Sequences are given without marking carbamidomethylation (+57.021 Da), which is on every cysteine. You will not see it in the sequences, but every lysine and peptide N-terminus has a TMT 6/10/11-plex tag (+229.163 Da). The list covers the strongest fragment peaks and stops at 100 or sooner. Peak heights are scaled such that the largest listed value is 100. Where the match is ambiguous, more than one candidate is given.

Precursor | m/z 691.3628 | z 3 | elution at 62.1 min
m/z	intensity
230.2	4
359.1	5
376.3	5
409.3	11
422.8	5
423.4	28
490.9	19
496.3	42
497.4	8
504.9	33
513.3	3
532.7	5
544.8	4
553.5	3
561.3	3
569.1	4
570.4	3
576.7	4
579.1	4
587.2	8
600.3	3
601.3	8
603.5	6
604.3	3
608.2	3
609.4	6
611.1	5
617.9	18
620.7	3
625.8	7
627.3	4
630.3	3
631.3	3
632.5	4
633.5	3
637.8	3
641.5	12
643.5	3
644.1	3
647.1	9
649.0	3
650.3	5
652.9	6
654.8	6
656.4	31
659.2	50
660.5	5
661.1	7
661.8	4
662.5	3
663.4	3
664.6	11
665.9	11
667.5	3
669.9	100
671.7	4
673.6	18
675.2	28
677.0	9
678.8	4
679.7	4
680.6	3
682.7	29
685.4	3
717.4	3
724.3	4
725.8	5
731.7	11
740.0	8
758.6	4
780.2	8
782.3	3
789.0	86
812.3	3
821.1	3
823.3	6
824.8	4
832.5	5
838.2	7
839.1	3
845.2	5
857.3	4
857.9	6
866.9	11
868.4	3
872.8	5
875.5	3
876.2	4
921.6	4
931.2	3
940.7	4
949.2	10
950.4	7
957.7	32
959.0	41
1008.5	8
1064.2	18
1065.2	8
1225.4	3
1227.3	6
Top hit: EKEYPENLDSSFR (confidence 99%)
Modified residues: only the fixed ones | Molecular formula: C86[13C]8H144N20[15N]2O30 | Theoretical neutral mass: 2071.0628 Da | Bonds covered: 7 of 12 | Protein match: Contactin-associated protein-like 5 (CNTNAP5, Q8WYK1) | Residues: 1276-1288 | Taxon: Homo sapiens | Observed mass: 2071.067 Da | Residues the ladder does not order: E1-E3, P5-E6, S11-R13
What each peak is:
409.3	y3
423.4	b3 2+
496.3	y4
497.4	y4 13C
504.9	b4 2+
617.9	b6 2+
665.9	b7-H2O 2+
669.9	y11-H2O 2+
675.2	b7 2+
724.3	y6
731.7	b8 2+
780.2	b9-H2O 2+
789.0	b9 2+
866.9	b11-H2O 2+
1008.5	b4

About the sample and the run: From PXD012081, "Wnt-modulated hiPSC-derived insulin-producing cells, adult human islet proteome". The sample is from Homo sapiens. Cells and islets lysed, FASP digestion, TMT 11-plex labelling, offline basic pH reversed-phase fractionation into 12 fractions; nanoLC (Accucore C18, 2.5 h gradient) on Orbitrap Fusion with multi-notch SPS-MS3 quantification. Sample conditions: run type: fraction series; material: hiPSC-derived pancreatic endocrine cells and adult pancreatic islets (mixed in TMT pool); extract: basic pH reversed-phase peptide fraction. For digestion, trypsin was used. Fragment spectra were generated by CID and measured on Orbitrap Fusion. Fragment masses are of low resolution, good to about 0.5 m/z.